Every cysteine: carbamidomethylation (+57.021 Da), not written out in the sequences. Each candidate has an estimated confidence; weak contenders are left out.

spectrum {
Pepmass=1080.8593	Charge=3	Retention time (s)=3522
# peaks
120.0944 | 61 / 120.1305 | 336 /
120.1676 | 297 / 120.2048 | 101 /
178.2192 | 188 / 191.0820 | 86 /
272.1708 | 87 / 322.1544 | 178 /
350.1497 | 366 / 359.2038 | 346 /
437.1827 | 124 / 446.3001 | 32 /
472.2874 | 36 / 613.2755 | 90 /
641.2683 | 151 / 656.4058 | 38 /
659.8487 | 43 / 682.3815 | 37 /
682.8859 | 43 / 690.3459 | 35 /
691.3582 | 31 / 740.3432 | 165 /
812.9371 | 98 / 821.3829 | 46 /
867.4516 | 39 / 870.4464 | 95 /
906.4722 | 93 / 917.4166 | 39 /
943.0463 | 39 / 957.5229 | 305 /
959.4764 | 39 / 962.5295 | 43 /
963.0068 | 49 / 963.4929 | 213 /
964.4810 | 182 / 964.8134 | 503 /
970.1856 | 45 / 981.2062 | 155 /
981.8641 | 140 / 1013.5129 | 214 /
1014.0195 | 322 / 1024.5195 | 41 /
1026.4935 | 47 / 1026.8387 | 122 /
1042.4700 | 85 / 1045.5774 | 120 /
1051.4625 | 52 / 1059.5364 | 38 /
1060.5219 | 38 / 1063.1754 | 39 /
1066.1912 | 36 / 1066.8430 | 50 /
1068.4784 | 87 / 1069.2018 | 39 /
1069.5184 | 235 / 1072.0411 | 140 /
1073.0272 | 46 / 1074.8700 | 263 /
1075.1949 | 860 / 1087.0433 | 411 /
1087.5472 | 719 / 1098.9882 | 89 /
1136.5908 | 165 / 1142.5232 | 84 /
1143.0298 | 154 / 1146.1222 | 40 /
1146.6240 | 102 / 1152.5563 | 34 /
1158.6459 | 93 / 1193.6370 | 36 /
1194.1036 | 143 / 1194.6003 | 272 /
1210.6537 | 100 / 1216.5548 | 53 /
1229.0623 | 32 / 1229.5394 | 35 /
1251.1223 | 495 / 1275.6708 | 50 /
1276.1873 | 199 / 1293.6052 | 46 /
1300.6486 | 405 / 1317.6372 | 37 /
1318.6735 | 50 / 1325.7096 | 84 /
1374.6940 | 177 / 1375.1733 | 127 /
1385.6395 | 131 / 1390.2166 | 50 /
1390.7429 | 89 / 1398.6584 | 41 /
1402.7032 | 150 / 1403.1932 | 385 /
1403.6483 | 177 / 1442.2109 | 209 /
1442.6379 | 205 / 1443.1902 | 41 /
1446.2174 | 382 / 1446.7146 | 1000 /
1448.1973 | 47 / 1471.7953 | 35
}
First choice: YWSGFVNDVFTNADNFGIHVPADLDVTVK
Estimated probability: 0.99
Formula: C150H214N36O45; Share of listed intensity explained: 61%; Backbone bonds with an ion: 16 of 28; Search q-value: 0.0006
Matched peaks: y27²⁺+i = 1446.7146, p-NH3³⁺ = 1075.1949, y20²⁺+i = 1087.5472, y27³⁺+i = 964.8134, y23²⁺ = 1251.1223, y20²⁺ = 1087.0433, y24²⁺ = 1300.6486, y26²⁺+i = 1403.1932, y27²⁺ = 1446.2174, b2 = 350.1497, y19²⁺+i = 1014.0195, y9 = 957.5229, y22²⁺+i = 1194.6003, p-H2O³⁺ = 1074.8700, y19²⁺ = 1013.5129, y27³⁺ = 964.4810, a2 = 322.1544, y21²⁺ = 1136.5908, b6 = 740.3432, b20²⁺+i = 1143.0298, b5 = 641.2683, y26²⁺ = 1402.7032, y22²⁺ = 1194.1036, b3 = 437.1827, y28³⁺+i = 1026.8387, y15²⁺ = 812.9371, y16²⁺ = 870.4464, a5 = 613.2755, b9 = 1068.4784, b20²⁺ = 1142.5232, b9-NH3 = 1051.4625, y18²⁺ = 963.0068, y28³⁺ = 1026.4935, y13²⁺+i = 682.8859, y6-H2O = 656.4058, y13²⁺ = 682.3815, y11 = 1193.6370, y4 = 446.3001

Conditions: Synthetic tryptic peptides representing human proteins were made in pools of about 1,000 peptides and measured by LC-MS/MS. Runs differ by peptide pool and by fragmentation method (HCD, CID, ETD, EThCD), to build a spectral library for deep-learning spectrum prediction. The sample: run type: standard; material: synthetic tryptic peptide pool. Fragmentation: HCD; instrument: Orbitrap Fusion ETD. Material: synthetic peptides.